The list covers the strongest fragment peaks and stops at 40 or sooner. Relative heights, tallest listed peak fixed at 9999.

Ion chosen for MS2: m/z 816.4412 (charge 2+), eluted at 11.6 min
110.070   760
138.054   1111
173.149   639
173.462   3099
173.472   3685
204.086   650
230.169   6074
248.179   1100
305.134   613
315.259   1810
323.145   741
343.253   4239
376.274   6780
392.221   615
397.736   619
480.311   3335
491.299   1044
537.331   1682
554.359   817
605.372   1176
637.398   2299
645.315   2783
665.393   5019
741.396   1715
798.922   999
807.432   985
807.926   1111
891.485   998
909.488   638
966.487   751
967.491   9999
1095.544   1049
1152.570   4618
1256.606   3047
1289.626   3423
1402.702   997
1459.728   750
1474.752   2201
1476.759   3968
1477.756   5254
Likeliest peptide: [+229.1629]-LHGQPESYDK[+229.1629]
Estimated confidence: secure, 99%
Mods: a TMT 6/10/11-plex tag on the N-terminus and a TMT 6/10/11-plex tag on K10; Formula: C67[13C]8H116N16[15N]2O22; Matched intensity: 68%; Bonds covered: 7 of 9; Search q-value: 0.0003; Protein match: calcium/calmodulin-dependent protein kinase (CTHT_0057770, G0SCM6); Protein positions: 10-19; Protein's organism: Chaetomium thermophilum; Residues the ladder does not order: P5-E6, S7-Y8
Explained peaks: 110.070 -> immonium H, 230.169 -> intact tag, 315.259 -> a1, 323.145 -> internal-HGQ, 343.253 -> b1, 376.274 -> y1, 480.311 -> b2, 491.299 -> y2, 537.331 -> b3, 637.398 -> a4, 645.315 -> y9++, 665.393 -> b4, 741.396 -> y4, 807.432 -> prec-H2O++, 807.926 -> prec-NH3++, 891.485 -> b6, 967.491 -> y6, 1095.544 -> y7, 1152.570 -> y8, 1256.606 -> b9, 1289.626 -> y9

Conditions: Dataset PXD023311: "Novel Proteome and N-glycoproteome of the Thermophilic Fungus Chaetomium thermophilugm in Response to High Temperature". The sample comes from Thermochaetoides thermophila. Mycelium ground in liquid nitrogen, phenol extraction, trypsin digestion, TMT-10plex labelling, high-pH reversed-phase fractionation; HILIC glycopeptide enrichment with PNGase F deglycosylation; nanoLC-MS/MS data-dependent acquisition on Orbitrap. Experimental condition: strain: CGMCC 3.17990; material: mycelium; medium: CCM medium; time: 3 days growth; temperature: 30, 50 and 55 °C mixed in one TMT set; fraction: 12. Enzyme: trypsin. Instrument: Q Exactive Plus, HCD.